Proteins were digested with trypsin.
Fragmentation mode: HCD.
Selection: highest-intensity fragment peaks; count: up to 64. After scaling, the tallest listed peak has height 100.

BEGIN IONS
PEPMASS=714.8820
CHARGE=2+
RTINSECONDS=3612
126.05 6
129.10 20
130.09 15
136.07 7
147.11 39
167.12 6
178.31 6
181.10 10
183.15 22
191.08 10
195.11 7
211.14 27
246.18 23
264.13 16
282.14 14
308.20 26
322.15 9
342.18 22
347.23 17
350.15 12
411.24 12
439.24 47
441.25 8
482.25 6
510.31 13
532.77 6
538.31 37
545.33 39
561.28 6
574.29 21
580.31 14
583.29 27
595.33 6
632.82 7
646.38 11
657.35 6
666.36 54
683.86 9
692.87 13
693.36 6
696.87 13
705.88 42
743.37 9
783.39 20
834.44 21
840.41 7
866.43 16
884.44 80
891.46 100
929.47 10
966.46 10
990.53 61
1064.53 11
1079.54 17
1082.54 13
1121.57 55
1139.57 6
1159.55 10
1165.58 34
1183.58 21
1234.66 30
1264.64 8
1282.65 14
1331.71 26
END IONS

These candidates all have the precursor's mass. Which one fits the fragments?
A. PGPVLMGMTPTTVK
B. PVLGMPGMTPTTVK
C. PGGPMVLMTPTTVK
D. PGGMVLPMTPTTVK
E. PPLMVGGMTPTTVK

E (PPLMVGGMTPTTVK). The b and y ions that match come to 14 for A, 14 for B, 12 for C, 12 for D and 23 for E.

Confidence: 99%
Peaks accounted for: [(147.11, "y1"), (246.18, "y2"), (347.23, "y3"), (545.33, "y5"), (646.38, "y6"), (834.44, "y8"), (891.46, "y9"), (990.53, "y10"), (1121.57, "y11"), (561.28, "y11^2"), (1234.66, "y12"), (1331.71, "y13"), (666.36, "y13^2"), (195.11, "b2"), (308.20, "b3"), (439.24, "b4"), (538.31, "b5"), (595.33, "b6"), (783.39, "b8"), (884.44, "b9"), (1082.54, "b11"), (1183.58, "b12"), (1282.65, "b13"), (129.10, "y1-H2O"), (130.09, "y1-NH3"), (657.35, "y13-H2O^2"), (866.43, "b9-H2O"), (1064.53, "b11-H2O"), (1165.58, "b12-H2O"), (1264.64, "b13-H2O"), (167.12, "a2"), (411.24, "a4"), (510.31, "a5"), (705.88, "parent-H2O^2"), (183.15, "internal PL-CO"), (211.14, "internal PL"), (342.18, "internal PLM"), (441.25, "internal PLMV")]